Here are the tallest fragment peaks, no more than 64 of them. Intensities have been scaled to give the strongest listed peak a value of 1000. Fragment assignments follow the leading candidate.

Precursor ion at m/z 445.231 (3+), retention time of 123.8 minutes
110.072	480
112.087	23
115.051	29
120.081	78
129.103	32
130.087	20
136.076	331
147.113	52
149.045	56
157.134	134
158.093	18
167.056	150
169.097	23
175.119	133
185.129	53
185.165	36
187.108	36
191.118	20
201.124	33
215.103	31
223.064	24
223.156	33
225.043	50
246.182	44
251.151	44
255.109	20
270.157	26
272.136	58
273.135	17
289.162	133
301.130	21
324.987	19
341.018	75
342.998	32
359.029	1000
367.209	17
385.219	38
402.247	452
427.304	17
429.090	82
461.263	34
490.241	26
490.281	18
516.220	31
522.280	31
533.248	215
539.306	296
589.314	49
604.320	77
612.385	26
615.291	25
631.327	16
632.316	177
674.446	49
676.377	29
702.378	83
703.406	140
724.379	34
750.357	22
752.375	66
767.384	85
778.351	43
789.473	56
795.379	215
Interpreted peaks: 110.072 Imm-H; 112.087 Imm-R-NH3; 115.051 b1; 120.081 Imm-F; 136.076 Imm-Y; 158.093 y1-NH3; 175.119 y1; 187.108 int DV-CO; 215.103 int DV; 223.156 int HL-CO; 251.151 int HL; 270.157 y4(2+); 272.136 y2-NH3; 273.135 int YH-CO; 289.162 y2; 301.130 int YH; 385.219 y3-NH3; 402.247 y3; 516.220 b4-NH3; 522.280 y4-NH3; 533.248 b4; 539.306 y4; 604.320 a5; 615.291 b5-NH3; 632.316 b5; 767.384 a6; 778.351 b6-NH3; 795.379 b6
Rank 1: [+43.0058]-AFRDVYHLNR
Confidence: 99%
Alternatives: nothing close
Modified residues: carbamylation on the N-terminus | Elemental formula: C59H88N20O16 | Observed mass: 1332.671 Da

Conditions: Derived from Homo sapiens. Sample conditions: strain: HEK293T; material: cells; method: Q Exactive, data-dependent MS/MS. Protease for the digest: trypsin. The experiment used HCD for fragmentation.